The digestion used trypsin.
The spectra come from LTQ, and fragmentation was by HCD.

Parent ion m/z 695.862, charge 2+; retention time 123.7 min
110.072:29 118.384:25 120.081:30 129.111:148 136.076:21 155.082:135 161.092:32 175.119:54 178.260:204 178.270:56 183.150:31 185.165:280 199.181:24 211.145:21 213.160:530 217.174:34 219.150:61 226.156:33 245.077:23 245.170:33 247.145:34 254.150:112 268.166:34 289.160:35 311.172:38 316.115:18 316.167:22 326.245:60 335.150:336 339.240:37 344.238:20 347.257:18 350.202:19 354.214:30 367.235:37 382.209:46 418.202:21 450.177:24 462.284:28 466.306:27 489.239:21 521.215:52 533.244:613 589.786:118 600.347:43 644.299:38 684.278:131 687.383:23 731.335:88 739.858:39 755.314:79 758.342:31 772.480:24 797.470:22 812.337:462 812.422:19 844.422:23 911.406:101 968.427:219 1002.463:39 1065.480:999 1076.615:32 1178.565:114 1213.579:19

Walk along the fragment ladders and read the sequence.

The precursor ion (m/z 695.862, charge 2+) has a neutral mass of 1389.709 Da.

Here is the y series, read from the C-terminus and starting from water plus a proton (19.018):
y1 175.119: +156.101 = R
y2 335.150: +160.031 = C(+57.02)
y3 450.177: +115.027 = D
y4 521.215: +71.038 = A
y5 684.278: +163.063 = Y
y6 755.314: +71.036 = A
y7 812.337: +57.023 = G
y8 911.406: +99.069 = V
y9 968.427: +57.021 = G
y10 1065.480: +97.053 = P
y11 1178.565: +113.085 = L/I
From the final y ion to the full peptide (MH+): 212.15 = a gap consistent with L/I + V

Beginning at a proton (1.007), read the b ions from the N-terminus:
b2 213.160: +212.153 = a gap consistent with L/I + V
b3 326.245: +113.085 = L/I

Putting the steps together: {212.153}LPGVGAYADC[+57.0215]R. This is not a full sequence. Read L as L or I.

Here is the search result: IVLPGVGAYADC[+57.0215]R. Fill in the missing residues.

Gap 212.153 -> IV (212.152)
The whole peptide comes to 1389.707 Da, against 1389.709 measured.

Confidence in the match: near certain, 99%
Marked peaks:
136.076: Y immonium
155.082: int(PG)
175.119: y1
183.150: int(LP-CO)
185.165: a2
211.145: int(LP)
213.160: b2
254.150: int(PGV)
268.166: int(LPG)
311.172: int(PGVG)
326.245: b3
335.150: y2
367.235: int(VLPG)
382.209: int(PGVGA)
450.177: y3
521.215: y4
533.244: y10^2
589.786: y11^2
684.278: y5
755.314: y6
812.337: y7
911.406: y8
968.427: y9
1065.480: y10
1178.565: y11